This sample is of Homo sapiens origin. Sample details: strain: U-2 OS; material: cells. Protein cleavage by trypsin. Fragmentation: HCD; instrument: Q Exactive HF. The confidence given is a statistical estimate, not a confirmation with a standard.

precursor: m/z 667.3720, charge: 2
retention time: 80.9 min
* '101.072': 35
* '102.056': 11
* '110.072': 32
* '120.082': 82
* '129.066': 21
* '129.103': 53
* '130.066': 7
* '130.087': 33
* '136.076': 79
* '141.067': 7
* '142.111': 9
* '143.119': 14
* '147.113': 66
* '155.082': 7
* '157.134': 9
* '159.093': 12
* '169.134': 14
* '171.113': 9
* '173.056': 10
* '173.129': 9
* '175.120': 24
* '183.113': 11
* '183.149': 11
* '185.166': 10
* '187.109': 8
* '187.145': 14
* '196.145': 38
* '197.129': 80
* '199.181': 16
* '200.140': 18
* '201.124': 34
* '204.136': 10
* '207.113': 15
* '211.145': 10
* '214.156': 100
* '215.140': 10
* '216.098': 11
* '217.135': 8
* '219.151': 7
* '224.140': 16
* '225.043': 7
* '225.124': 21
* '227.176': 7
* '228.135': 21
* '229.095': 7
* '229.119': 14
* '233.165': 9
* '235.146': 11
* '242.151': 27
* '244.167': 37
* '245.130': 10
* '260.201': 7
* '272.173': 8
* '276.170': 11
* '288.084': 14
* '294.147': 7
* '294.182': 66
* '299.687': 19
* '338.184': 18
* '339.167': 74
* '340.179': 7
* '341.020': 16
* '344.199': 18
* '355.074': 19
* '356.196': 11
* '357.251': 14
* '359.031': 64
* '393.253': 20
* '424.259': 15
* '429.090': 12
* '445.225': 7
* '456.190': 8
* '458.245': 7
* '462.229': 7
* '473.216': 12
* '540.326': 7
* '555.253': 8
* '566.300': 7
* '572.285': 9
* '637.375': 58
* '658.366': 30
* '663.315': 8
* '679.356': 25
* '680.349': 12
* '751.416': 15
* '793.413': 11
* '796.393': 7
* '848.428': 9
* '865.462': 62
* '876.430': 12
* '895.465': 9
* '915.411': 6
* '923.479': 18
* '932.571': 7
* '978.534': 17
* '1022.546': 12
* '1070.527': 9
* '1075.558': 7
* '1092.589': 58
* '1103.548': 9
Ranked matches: {"QININNPFVFK": "99%"}
Modified residues: none; Monoisotopic mass: 1332.7190 Da; Precursor mass error: +7.8 ppm; Matched intensity: 51%; Bond coverage: 9 of 10; Neutral mass: 1332.729 Da; Residues the ladder does not order: Q1-I2
Fragment ions: 101.07 is a1, 120.08 is imm F, 129.10 is y1-H2O, 130.09 is y1-NH3, 147.11 is y1, 200.14 is internal-IN-CO, 214.16 is a2, 217.14 is internal-PF-CO, 224.14 is b2-H2O, 225.12 is b2-NH3, 228.14 is internal-IN, 229.10 is internal-NN, 242.15 is b2, 245.13 is internal-PF, 276.17 is y2-H2O, 294.18 is y2, 338.18 is b3-H2O, 339.17 is b3-NH3, 344.20 is internal-PFV, 356.20 is b3, 393.25 is y3, 458.25 is internal-NPFV, 473.22 is internal-NNPF, 540.33 is y4, 566.30 is b5-NH3, 637.38 is y5, 658.37 is prec-H2O++, 679.36 is b6-H2O, 751.42 is y6, 848.43 is y7-NH3, 865.46 is y7, 923.48 is b8-H2O, 1022.55 is b9-H2O, 1075.56 is y9-NH3, 1092.59 is y9